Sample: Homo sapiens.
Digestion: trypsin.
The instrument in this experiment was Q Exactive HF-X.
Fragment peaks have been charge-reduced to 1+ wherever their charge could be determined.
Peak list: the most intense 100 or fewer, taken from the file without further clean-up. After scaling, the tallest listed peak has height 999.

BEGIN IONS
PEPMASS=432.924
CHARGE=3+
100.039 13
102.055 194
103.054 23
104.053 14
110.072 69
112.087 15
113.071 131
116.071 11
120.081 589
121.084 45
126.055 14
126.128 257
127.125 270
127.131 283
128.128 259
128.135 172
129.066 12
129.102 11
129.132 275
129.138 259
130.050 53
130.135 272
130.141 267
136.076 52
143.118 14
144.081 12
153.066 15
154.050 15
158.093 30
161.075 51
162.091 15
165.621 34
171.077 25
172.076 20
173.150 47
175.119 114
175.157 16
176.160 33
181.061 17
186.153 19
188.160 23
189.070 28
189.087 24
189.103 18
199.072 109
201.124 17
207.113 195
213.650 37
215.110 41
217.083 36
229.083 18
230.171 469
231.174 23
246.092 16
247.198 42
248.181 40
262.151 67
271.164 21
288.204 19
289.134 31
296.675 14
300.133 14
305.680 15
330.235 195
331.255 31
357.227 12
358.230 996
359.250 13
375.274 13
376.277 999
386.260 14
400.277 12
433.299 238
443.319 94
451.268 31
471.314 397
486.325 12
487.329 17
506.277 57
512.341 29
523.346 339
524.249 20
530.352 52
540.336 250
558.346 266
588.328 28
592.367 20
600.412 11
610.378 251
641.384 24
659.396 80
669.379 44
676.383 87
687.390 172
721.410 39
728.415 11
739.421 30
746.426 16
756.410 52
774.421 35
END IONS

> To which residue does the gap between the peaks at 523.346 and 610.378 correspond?
The gap comes to 87.032. The residue that fits is serine (S), residue mass 87.032.

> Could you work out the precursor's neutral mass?
It is 1295.750 Da, since (m/z − 1.00728) × 3 gives that value.

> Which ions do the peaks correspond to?
376.277 = y1 +K[+229.1629], 523.346 = y2 +F, 610.378 = y3 +S, 739.421 = y4 +E, 358.230 = b1 +[+229.1629]-Q, 471.314 = b2 +L, 558.346 = b3 +S, 687.390 = b4 +E, 774.421 = b5 +S, 359.250 = y1-NH3, 592.367 = y3-H2O, 721.410 = y4-H2O, 540.336 = b3-H2O, 669.379 = b4-H2O, 756.410 = b5-H2O, 330.235 = a1, 443.319 = a2, 530.352 = a3, 659.396 = a4, 746.426 = a5, 189.087 = SE-CO internal, 199.072 = SE-H2O internal, 201.124 = LS internal, 217.083 = SE internal, 102.055 = Imm-E, 120.081 = Imm-F, 230.171 = cleaved tag, 126.128 = tag reporter, 127.125 = tag reporter, 127.131 = tag reporter, 128.128 = tag reporter, 128.135 = tag reporter, 129.132 = tag reporter, 129.138 = tag reporter, 130.135 = tag reporter, 130.141 = tag reporter, 121.084 = Imm-F iso1, 231.174 = cleaved tag iso1

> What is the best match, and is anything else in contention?
- [+229.1629]-QLSESFK[+229.1629], probability 99%